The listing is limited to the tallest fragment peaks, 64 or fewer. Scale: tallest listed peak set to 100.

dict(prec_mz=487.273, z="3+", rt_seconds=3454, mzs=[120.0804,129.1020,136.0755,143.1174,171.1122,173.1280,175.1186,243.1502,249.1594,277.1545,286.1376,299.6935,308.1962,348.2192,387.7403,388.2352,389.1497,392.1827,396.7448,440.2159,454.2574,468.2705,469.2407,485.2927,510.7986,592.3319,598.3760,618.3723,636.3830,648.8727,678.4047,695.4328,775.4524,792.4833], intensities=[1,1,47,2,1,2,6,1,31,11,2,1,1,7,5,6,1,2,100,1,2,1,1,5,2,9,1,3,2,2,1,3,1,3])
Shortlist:
- YLYIDPPLPGRR (0.99)
PTMs: none
Elemental formula: C69H106N18O17
Share of listed intensity explained: 91%
Measured neutral mass: 1458.797 Da
Residues whose order the peaks leave open: P9-R11
Fragment assignments:
- y1, 175.1186
- y4, 485.2927
- y4++, 243.1502
- y5, 598.3760
- y5++, 299.6935
- y6, 695.4328
- y6++, 348.2192
- y7, 792.4833
- y7++, 396.7448
- y8++, 454.2574
- y9++, 510.7986
- y10++, 592.3319
- y11++, 648.8727
- b2, 277.1545
- b3, 440.2159
- y4-NH3, 468.2705
- y6-NH3, 678.4047
- y7-NH3, 775.4524
- a2, 249.1594
- internal-PPL, 308.1962
- internal-YID, 392.1827
- internal-PPLPGR, 618.3723
- Imm-Y, 136.0755

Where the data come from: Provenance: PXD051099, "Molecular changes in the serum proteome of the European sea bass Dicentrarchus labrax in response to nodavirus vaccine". This sample is of Dicentrarchus labrax origin. Recorded for this sample: material: blood serum. Peptides were produced with trypsin as the protease. Instrument | Orbitrap Exploris 480.